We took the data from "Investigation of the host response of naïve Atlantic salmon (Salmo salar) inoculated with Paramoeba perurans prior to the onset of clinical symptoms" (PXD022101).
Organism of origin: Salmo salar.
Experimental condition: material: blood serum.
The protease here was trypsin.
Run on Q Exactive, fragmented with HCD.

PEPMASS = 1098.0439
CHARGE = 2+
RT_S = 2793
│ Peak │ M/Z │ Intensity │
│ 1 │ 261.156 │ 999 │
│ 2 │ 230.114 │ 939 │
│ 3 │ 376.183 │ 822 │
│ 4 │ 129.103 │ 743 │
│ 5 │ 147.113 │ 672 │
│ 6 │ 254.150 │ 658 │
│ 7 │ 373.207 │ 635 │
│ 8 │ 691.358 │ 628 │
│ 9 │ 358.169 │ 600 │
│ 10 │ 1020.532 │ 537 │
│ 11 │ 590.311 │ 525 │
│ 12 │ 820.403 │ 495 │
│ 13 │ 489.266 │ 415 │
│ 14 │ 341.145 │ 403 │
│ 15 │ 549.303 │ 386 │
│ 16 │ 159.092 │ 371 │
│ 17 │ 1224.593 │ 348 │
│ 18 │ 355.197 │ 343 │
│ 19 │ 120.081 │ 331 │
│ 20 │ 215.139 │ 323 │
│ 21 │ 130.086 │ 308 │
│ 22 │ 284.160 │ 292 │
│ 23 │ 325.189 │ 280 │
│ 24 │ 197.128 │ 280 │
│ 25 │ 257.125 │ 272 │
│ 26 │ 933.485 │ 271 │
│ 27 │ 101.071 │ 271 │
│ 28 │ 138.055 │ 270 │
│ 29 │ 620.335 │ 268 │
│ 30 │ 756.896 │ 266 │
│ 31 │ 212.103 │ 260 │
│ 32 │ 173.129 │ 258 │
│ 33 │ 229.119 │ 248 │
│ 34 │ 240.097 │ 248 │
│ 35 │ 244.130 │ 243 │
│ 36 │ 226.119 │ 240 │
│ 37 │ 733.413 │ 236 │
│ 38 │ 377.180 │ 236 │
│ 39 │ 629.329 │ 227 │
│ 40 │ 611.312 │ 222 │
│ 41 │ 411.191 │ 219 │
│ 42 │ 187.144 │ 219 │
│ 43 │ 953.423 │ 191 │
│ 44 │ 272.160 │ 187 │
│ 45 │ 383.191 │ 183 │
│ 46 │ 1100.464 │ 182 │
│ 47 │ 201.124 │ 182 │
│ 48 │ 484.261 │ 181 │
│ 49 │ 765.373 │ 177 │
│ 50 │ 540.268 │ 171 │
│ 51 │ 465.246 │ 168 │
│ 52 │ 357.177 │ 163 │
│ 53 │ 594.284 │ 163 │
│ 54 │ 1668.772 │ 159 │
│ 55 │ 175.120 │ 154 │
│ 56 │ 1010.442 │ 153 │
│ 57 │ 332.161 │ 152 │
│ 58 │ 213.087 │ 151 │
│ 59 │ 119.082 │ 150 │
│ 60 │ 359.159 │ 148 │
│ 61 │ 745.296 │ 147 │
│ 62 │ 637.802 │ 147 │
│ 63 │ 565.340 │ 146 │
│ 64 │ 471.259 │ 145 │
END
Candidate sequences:
* ASITQQLDNGFSLETTLDNK (prob. 0.99)
Modifications: none
Mass error: -1.0 ppm
Protein match: Apolipoprotein B-100 isoform X1 (apobb.1, A0A1S3M8X5)
Taxon: Salmo salar
Ion assignments:
mz,ion
261.156,y2
230.114,internal-TQ
376.183,y3
129.103,y1-H2O
147.113,y1
254.150,b3-H2O
373.207,b4
691.358,y6
358.169,y3-H2O
1020.532,y9
590.311,y5
820.403,y7
489.266,y4
1224.593,y11
355.197,b4-H2O
120.081,imm(F)
215.139,internal-IT
130.086,y1-NH3
197.128,internal-IT-H2O
257.125,internal-QQ
933.485,y8
101.071,imm(Q)
212.103,internal-TQ-H2O
173.129,internal-SI-CO
229.119,internal-LD
244.130,y2-NH3
629.329,b6
611.312,b6-H2O
187.144,internal-IT-CO
272.160,b3
201.124,internal-SI
357.177,internal-QLD
359.159,y3-NH3
471.259,y4-H2O